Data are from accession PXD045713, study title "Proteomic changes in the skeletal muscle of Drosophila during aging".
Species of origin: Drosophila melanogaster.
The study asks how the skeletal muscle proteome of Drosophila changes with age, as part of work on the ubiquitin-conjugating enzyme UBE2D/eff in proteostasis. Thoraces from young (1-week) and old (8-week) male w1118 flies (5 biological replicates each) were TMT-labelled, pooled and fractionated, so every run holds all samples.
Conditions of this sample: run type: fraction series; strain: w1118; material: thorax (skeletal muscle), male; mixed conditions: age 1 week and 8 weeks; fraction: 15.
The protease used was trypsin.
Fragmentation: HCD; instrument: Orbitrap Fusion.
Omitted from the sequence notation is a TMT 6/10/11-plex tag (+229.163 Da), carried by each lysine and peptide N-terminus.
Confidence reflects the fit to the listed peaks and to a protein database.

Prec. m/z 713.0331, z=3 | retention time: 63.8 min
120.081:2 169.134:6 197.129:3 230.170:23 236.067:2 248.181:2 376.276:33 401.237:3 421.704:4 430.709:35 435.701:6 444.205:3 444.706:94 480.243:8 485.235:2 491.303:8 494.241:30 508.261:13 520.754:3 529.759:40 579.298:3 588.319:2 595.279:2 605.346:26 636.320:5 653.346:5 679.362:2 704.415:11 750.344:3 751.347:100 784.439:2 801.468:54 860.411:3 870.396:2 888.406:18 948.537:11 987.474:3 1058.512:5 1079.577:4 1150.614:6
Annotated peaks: y1 +K (376.276), y2 +D (491.303), y3 +N (605.346), y4 +V (704.415), y5 +P (801.468), y5²⁺ (401.237), y6 +F (948.537), y7 +M (1079.577), y8 +A (1150.614), b2 +YD (508.261), b3 +A (579.298), b4 +G (636.320), b5 +D (751.347), b6 +H (888.406), b6²⁺ (444.706), b7 +V (987.474), b7²⁺ (494.241), b8 +A (1058.512), b8²⁺ (529.759), b9²⁺ +M (595.279), y3-NH3 (588.319), y5-NH3 (784.439), b6-H2O (870.396), b6-H2O²⁺ (435.701), b7-H2O²⁺ (485.235), b8-H2O²⁺ (520.754), a6 (860.411), internal-PV-CO (169.134), internal-PV (197.129), immonium F (120.081), tag ion (230.170)
Hits:
1. YDAGDHVAMFPVNDK - secure
Monoisotopic mass: 2136.0716 Da; Mass error: +2.8 ppm; Intensity explained: 89%; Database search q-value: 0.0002; Neutral mass: 2136.077 Da